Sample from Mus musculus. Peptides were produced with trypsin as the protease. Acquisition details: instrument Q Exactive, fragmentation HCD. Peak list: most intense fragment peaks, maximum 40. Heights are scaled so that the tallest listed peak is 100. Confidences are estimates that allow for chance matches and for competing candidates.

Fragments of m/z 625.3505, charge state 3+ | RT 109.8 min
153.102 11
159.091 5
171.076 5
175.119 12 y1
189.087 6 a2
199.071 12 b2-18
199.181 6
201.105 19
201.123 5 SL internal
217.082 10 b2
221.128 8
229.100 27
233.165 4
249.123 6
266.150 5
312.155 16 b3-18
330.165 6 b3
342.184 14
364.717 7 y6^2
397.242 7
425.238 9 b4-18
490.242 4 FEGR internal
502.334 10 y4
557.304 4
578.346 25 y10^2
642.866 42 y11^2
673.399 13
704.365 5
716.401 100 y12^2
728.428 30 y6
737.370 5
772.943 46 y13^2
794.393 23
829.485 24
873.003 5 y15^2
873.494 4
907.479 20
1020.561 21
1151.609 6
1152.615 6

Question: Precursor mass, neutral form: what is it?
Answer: Mass (neutral) 1873.030 Da, computed as (m/z − 1.00728) × 3.

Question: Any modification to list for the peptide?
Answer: No reportable modification.

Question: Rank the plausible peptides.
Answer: ESLLFEGRITPELLTR (confidence 0.99)
Looks chimeric with: PMILGYWNVR (2+, m/z 624.83): b2 229.100, b3 342.184, y5 737.370, y6 794.393, y7 907.479, y8 1020.561, y9 1151.609